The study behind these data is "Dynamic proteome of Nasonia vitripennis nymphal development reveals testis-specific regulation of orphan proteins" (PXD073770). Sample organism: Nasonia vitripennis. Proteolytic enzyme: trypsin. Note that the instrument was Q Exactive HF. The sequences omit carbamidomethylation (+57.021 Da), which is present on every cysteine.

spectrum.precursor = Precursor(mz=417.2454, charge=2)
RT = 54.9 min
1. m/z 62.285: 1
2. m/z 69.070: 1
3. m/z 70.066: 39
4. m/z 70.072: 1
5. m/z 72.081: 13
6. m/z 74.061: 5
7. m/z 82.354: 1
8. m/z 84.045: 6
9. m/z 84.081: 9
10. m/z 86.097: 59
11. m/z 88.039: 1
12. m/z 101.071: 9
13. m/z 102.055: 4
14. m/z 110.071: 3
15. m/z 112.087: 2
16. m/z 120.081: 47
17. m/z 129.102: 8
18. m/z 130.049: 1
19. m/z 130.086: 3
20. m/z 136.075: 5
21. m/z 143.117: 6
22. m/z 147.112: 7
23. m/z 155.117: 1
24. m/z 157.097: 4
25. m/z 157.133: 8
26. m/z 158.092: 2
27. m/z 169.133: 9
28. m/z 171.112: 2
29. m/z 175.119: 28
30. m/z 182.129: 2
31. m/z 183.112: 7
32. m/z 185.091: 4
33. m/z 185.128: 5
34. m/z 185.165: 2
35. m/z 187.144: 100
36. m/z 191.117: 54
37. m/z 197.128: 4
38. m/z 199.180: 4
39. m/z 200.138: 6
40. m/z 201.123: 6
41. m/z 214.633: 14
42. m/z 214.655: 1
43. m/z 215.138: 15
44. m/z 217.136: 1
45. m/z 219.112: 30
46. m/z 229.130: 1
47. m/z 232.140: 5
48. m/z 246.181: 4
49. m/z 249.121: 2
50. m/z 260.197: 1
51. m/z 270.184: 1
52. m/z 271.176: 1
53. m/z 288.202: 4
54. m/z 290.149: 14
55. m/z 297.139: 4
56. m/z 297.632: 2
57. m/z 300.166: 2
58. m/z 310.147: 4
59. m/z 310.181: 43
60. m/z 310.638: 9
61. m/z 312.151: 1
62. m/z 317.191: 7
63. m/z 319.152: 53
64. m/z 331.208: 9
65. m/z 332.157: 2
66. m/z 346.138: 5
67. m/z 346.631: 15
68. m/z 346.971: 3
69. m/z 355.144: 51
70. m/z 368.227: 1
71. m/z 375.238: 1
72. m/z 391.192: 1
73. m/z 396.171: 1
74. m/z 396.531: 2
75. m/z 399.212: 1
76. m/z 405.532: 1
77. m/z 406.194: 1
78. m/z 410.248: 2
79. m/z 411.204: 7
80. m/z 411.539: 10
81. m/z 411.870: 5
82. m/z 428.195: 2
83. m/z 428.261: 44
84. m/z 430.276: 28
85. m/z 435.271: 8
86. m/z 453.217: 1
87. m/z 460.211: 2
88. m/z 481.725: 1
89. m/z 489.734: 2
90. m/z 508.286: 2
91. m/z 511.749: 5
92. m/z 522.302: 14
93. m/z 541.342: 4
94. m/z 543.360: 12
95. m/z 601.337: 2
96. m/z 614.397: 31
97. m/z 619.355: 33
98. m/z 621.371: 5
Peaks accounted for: {"175.119": "y1 +R", "288.202": "y2 +I", "435.271": "y3 +F", "522.302": "y4 +S", "619.355": "y5 +P", "310.181": "y5 2+", "215.138": "b2 +TL", "158.092": "y1-NH3", "271.176": "y2-NH3", "197.128": "b2-H2O", "74.061": "a1", "187.144": "a2", "332.157": "int PSF", "70.066": "immonium P", "86.097": "immonium L/I", "112.087": "immonium R-NH3", "120.081": "immonium F"}
Candidate peptides:
#1 TLPSFIR - 0.90
PTMs: none | Monoisotopic mass: 832.4807 Da | Backbone bonds with an ion: 5 of 6 | Precursor neutral mass: 832.476 Da
Another precursor seems to contribute: AFAILAAR (2+, m/z 416.76): b2 219.112, b3 290.149, y3 317.191, y4 430.276, y5 543.360, y6 614.397